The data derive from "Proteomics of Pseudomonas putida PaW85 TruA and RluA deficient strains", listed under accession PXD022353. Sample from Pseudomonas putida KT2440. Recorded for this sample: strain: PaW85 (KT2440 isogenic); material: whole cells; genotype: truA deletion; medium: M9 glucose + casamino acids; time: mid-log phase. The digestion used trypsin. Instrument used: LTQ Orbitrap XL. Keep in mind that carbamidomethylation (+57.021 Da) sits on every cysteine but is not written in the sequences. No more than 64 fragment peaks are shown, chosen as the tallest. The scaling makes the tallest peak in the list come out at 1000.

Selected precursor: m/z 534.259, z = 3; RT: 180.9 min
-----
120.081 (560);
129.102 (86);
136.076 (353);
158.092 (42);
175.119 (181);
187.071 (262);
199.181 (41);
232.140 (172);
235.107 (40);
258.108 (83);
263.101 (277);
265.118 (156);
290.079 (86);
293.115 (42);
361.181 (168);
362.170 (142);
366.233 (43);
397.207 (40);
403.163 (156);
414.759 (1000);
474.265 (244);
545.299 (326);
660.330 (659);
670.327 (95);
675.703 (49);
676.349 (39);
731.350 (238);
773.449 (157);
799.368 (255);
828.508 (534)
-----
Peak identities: y6 = 660.330, y5 = 545.299, b7 = 799.368, y4 = 474.265, y1 = 175.119, y2 = 232.140, y3 = 361.181, b3 = 403.163, b6 = 670.327, b2 = 290.079, internal-GEA = 258.108, y1-NH3 = 158.092, internal-PLGE = 397.207
Best hit: CELPLGEAADALEGR [0.99]
PTMs: only the fixed ones
Formula: C66H109N19O25S
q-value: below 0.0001
Protein match: Mannose/glucose ABC transporter-ATP binding subunit (gtsD, Q88P35)
Residues: 266-280
Precursor neutral mass: 1599.755 Da